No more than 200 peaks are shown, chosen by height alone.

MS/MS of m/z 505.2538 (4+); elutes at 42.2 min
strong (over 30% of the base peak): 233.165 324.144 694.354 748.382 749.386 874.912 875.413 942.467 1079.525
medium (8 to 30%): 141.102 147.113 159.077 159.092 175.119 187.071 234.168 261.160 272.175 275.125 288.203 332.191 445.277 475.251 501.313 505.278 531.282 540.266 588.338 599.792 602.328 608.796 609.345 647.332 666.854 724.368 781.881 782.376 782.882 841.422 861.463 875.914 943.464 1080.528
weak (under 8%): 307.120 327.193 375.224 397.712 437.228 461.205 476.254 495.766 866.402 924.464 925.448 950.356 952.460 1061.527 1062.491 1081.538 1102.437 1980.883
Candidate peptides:
* LGVGEDDDFRDQGLTRPK	probable, 90%
PTMs: none; Elemental formula: C85H136N26O31; Calculated mass: 2016.9865 Da; Share of listed intensity explained: 22%; Cleavages seen: 7 of 17; Neutral mass: 2016.986 Da; Order not shown by the fragments: L1-V3, G4-E5, F9-L14, T15-P17
Peaks accounted for: y1 147.113; y4 501.313; y10²⁺ 609.345; y11²⁺ 666.854; y12²⁺ 724.368; y13²⁺ 781.881; y15²⁺ 874.912; y15-NH3²⁺ 866.402; y13²⁺ iso1 782.376; y13²⁺ iso2 782.882; y15²⁺ iso1 875.413; y15²⁺ iso2 875.914
Probably co-isolated: FLTSDLGQK (2+, m/z 504.77): b2 261.160; y3 332.191; y4 445.277; y6 647.332; y7 748.382; y8 861.463

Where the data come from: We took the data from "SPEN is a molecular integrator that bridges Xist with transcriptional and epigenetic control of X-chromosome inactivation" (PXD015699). Taxonomy: Mus musculus. Recorded for this sample: material: nuclear extract; extract: GFP-trap immunoprecipitate. Peptides were produced with trypsin as the protease. Mass spectrometer: Q Exactive HF-X. Fragmentation method: HCD.